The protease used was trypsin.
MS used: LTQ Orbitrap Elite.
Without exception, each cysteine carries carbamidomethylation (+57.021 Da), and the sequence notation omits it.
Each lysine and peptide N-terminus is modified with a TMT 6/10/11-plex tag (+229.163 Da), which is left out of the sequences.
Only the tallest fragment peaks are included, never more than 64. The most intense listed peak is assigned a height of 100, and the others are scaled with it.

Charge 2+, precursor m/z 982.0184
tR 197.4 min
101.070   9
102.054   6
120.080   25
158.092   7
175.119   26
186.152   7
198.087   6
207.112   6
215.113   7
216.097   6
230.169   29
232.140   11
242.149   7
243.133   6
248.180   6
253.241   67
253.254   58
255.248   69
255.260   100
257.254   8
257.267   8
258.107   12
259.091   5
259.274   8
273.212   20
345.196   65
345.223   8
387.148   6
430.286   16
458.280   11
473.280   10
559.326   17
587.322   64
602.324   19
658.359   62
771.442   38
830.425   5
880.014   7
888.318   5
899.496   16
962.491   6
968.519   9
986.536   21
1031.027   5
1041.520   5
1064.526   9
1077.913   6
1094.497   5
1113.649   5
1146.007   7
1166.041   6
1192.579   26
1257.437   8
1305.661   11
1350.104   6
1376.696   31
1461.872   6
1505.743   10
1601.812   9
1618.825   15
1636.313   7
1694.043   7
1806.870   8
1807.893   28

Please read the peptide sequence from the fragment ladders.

The 2+ precursor at m/z 982.0184 corresponds to a neutral mass of 1962.022 Da.

y ladder, starting at 19.018 for water plus a proton, read from the C-terminus:
y1 175.119: +156.101 = R
y2 232.140: +57.021 = G
y3 345.223: +113.083 = L/I
y4 473.280: +128.057 = Q
y5 602.324: +129.044 = E
y7 830.425: +228.101 = a gap that may be D + L/I, or E + V, or M + P, or N + N (this step gives no order)
y9 1064.526: +234.101 = a gap that may be A + Y, or F + S, or H + P (this step gives no order)
y10 1192.579: +128.053 = Q
y11 1305.661: +113.082 = L/I
y12 1376.696: +71.035 = A
y13 1505.743: +129.047 = E
Final y -> MH+: 457.29 = a gap that may be D + L/I, or E + V, after taking off the terminal +229.16 (this step gives no order)

The b ladder begins at 1.007 (a proton) and is read from the N-terminus:
b1 345.196: +344.189 = D with the terminal +229.16
b2 458.280: +113.084 = L/I
b3 587.322: +129.042 = E
b4 658.359: +71.037 = A
b5 771.442: +113.083 = L/I
b6 899.496: +128.054 = Q
b7 986.536: +87.040 = S
b(n) 1618.825: +632.289 = a stretch of undetermined residues
(MH+ - H2O) less the final b ion: 326.19 = a stretch of undetermined residues

Across the two ladders, b 986.536 to the complement of y 830.425: 147.08 = F

Partial sequence: DLEALQSF[228.101 Da]EQLGR. L = Leu or Ile.

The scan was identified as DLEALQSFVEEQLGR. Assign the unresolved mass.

VE accounts for the 228.101 gap (calc. 228.111).
The whole peptide comes to 1962.026 Da, against 1962.022 measured.

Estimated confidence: 99%
Ion assignments:
Q immonium	101.07
E immonium	102.05
F immonium	120.08
y(1)-NH3	158.09
y(1)	175.12
internal QS-H2O	198.09
y(2)-NH3	215.11
internal QS	216.10
intact tag	230.17
y(2)	232.14
internal LQ	242.15
internal LE	243.13
internal EQ	258.11
internal EE	259.09
b(1)	345.20
y(3)	345.22
internal EEQ	387.15
a(2)	430.29
b(2)	458.28
y(4)	473.28
a(3)	559.33
b(3)	587.32
y(5)	602.32
b(4)	658.36
b(5)	771.44
y(7)	830.43
b(6)	899.50
b(7)-H2O	968.52
b(7)	986.54
y(9)	1064.53
y(10)	1192.58
y(11)	1305.66
y(12)	1376.70
y(13)	1505.74
b(12)	1618.83